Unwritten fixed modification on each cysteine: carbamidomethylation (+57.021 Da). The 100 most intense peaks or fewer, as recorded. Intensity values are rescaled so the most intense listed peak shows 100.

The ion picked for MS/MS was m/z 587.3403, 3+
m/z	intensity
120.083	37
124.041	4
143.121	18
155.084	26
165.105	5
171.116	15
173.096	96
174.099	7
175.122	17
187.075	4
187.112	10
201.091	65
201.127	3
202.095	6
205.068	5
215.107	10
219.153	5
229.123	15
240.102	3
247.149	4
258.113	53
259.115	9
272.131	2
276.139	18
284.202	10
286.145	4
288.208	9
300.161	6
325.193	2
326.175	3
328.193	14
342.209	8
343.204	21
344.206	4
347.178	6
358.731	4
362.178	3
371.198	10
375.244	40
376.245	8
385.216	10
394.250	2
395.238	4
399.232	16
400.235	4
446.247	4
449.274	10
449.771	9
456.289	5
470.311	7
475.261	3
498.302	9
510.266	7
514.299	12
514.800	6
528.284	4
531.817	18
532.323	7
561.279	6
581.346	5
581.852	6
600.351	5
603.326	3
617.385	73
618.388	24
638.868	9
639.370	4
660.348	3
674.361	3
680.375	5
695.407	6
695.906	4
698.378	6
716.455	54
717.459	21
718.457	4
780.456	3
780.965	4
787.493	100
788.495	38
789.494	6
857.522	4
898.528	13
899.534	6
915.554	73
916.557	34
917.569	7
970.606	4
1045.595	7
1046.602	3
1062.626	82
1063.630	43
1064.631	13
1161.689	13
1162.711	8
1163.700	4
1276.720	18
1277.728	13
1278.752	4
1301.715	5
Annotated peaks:
173.096	a2+
1062.626	y9+
915.554	y8+
201.091	b2+
258.113	b3+
1063.630	y9+ iso1
120.083	F immonium
916.557	y8+ iso1
531.817	y9++
1276.720	y11+
898.528	y8-NH3+
1161.689	y10+
1277.728	y11+ iso1
1064.631	y9+ iso2
449.274	y8-H2O++
371.198	b4+
259.115	b3+ iso1
288.208	y2+
638.868	y11++
1045.595	y9-NH3+
174.099	a2+ iso1
532.323	y9++ iso1
470.311	y4-H2O+
695.407	y12++
202.095	b2+ iso1
899.534	y8-NH3+ iso1
581.852	y10++ iso1
698.378	b7+
581.346	y10++
680.375	b13++
639.370	y11++ iso1
695.906	y12++ iso1
780.965	y14++ iso1
240.102	b3-H2O+
1046.602	y9-NH3+ iso1
780.456	y14++
Proposed sequence: AEGLLDVFQ[+0.9840]AVKSLRL (99%)
Mods: deamidation on Q9 | Chemical formula: C80H134N20O24 | Theoretical neutral mass: 1758.9880 Da | Mass error: +6.3 ppm | Share of listed intensity explained: 48% | Protein match: Receptor-type tyrosine-protein phosphatase epsilon (PTPRE, P23469) | Location: 652-667 | Organism: Homo sapiens | Observed mass: 1758.999 Da | Residues whose order the peaks leave open: A1-E2, Q9-S13, R15-L16

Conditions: This one is from Homo sapiens. Fragmentation type: HCD.